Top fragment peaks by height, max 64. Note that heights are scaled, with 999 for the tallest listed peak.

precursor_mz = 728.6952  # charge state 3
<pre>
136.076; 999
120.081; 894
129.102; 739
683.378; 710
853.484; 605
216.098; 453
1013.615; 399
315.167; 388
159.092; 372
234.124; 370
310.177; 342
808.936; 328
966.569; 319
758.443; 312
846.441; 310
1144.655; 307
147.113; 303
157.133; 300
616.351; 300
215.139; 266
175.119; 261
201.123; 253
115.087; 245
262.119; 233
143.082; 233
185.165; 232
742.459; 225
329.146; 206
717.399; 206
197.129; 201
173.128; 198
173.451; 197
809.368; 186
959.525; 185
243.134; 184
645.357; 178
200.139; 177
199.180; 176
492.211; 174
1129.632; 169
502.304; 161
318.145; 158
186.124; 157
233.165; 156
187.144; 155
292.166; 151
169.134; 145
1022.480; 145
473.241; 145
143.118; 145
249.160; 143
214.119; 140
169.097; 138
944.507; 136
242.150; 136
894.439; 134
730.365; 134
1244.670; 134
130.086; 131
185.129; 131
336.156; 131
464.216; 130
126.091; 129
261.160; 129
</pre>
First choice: NFMEKEGFLEIETPMLQK
Confidence: fairly confident, 90%
Intensity explained: 22%; Measured neutral mass: 2183.064 Da
Assigned peaks:
<pre>
136.076; 999 <?>
120.081; 894 <Imm-F>
129.102; 739 <y1-H2O+>
683.378; 710 <?>
853.484; 605 <?>
216.098; 453 <?>
1013.615; 399 <?>
315.167; 388 <?>
159.092; 372 <?>
234.124; 370 <a2+>
310.177; 342 <?>
808.936; 328 <?>
966.569; 319 <?>
758.443; 312 <?>
846.441; 310 <y7+>
1144.655; 307 <?>
147.113; 303 <y1+>
157.133; 300 <?>
616.351; 300 <y5+>
215.139; 266 <?>
175.119; 261 <?>
201.123; 253 <?>
115.087; 245 <?>
262.119; 233 <b2+>
143.082; 233 <?>
185.165; 232 <?>
742.459; 225 <?>
329.146; 206 <?>
717.399; 206 <y6+>
197.129; 201 <?>
173.128; 198 <?>
173.451; 197 <?>
809.368; 186 <?>
959.525; 185 <y8+>
243.134; 184 <?>
645.357; 178 <?>
200.139; 177 <?>
199.180; 176 <?>
492.211; 174 <?>
1129.632; 169 <?>
502.304; 161 <?>
318.145; 158 <?>
186.124; 157 <?>
233.165; 156 <?>
187.144; 155 <?>
292.166; 151 <?>
169.134; 145 <?>
1022.480; 145 <?>
473.241; 145 <?>
143.118; 145 <?>
249.160; 143 <?>
214.119; 140 <?>
169.097; 138 <?>
944.507; 136 <?>
242.150; 136 <?>
894.439; 134 <?>
730.365; 134 <?>
1244.670; 134 <?>
130.086; 131 <y1-NH3+>
185.129; 131 <?>
336.156; 131 <?>
464.216; 130 <?>
126.091; 129 <?>
261.160; 129 <?>
</pre>

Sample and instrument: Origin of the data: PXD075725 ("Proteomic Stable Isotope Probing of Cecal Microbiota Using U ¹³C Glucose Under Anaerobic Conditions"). Recorded for this sample: organism: mouse cecal microbiota; treatment: 100% U-13C glucose labelling; medium: deoxygenated M9 medium with 0.3 g/L sodium thioglycolate; setting: anaerobic incubation. Proteolysis: trypsin. The fragmentation method was HCD, and the measurements were made on Orbitrap Fusion Lumos.